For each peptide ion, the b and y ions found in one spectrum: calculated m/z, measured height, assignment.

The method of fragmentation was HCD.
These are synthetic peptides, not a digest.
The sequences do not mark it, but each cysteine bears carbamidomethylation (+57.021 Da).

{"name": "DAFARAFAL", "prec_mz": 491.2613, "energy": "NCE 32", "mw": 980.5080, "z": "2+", "mz": [132.102, 187.071, 203.139, 316.661, 561.278, 577.346, 632.315, 648.383, 779.383, 795.451, 850.421], "y": [588, 196, 253, 63, 90, 129, 176, 593, 365, 999, 327], "ion": ["y_1", "b_2", "y_2", "b_6²⁺", "b_5", "y_5", "b_6", "y_6", "b_7", "y_7", "b_8"]}

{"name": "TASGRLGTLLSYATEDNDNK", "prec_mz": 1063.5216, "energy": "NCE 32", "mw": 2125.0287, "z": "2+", "mz": [147.113, 173.092, 261.156, 376.183, 490.226, 605.253, 835.343, 857.484, 906.380, 970.568, 1057.600, 1156.475, 1220.663, 1291.700, 1521.791, 1636.818, 1750.861, 1865.888, 1866.919], "y": [270, 145, 999, 297, 610, 377, 354, 439, 324, 579, 561, 264, 424, 401, 330, 571, 138, 416, 323], "ion": ["y_1", "b_2", "y_2", "y_3", "y_4", "y_5", "y_7", "b_9", "y_8", "b_10", "b_11", "y_10", "b_12", "b_13", "b_15", "b_16", "b_17", "b_18", "y_17"]}

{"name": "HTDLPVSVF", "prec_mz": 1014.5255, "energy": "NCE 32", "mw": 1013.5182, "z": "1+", "mz": [239.114, 354.141, 467.225, 548.308, 564.278, 661.392, 663.346, 750.378, 849.446], "y": [304, 691, 999, 233, 96, 86, 233, 138, 198], "ion": ["b_2", "b_3", "b_4", "y_5", "b_5", "y_6", "b_6", "b_7", "b_8"]}

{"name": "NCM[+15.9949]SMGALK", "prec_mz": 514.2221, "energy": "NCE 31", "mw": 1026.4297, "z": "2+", "mz": [147.113, 260.197, 275.081, 331.234, 388.255, 457.201, 519.296, 606.328, 753.363, 913.394], "y": [816, 389, 738, 136, 546, 781, 320, 920, 999, 117], "ion": ["y_1", "y_2", "b_2", "y_3", "y_4", "y_8²⁺", "y_5", "y_6", "y_7", "y_8"]}

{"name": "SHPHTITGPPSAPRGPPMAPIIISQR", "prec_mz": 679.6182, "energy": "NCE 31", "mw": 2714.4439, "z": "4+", "mz": [175.119, 225.098, 230.109, 252.150, 280.632, 303.178, 308.692, 322.151, 337.174, 387.698, 390.210, 413.761, 416.209, 449.279, 459.210, 464.735, 498.592, 503.294, 513.262, 530.943, 556.778, 560.258, 563.294, 592.296, 596.670, 606.974, 616.378, 629.021, 630.653, 673.342, 729.462, 747.384, 766.940, 774.389, 795.910, 802.459, 826.515, 831.411, 844.437, 845.975, 894.501, 897.552, 909.957, 943.027, 945.476, 971.538, 1022.062, 1050.544, 1078.604, 1107.086, 1129.128], "y": [82, 436, 8, 7, 79, 31, 16, 19, 62, 49, 317, 575, 174, 37, 77, 211, 96, 587, 25, 169, 21, 137, 54, 26, 34, 50, 832, 387, 84, 109, 246, 155, 160, 66, 20, 68, 449, 249, 15, 187, 999, 52, 200, 132, 490, 134, 126, 67, 19, 16, 24], "ion": ["y_1", "b_2", "b_4²⁺", "y_4²⁺", "b_5²⁺", "y_2", "y_5²⁺", "b_3", "b_6²⁺", "b_7²⁺", "y_3", "y_7²⁺", "b_8²⁺", "y_8²⁺", "b_4", "b_9²⁺", "b_15³⁺", "y_4", "b_10²⁺", "b_16³⁺", "b_11²⁺", "b_5", "b_17³⁺", "b_12²⁺", "y_17³⁺", "b_18³⁺", "y_5", "y_18³⁺", "b_19³⁺", "b_6", "y_6", "b_15²⁺", "y_14²⁺", "b_7", "b_16²⁺", "y_15²⁺", "y_7", "b_8", "b_17²⁺", "y_16²⁺", "y_17²⁺", "y_8", "b_18²⁺", "y_18²⁺", "b_19²⁺", "y_19²⁺", "y_20²⁺", "b_21²⁺", "y_21²⁺", "b_22²⁺", "y_22²⁺"]}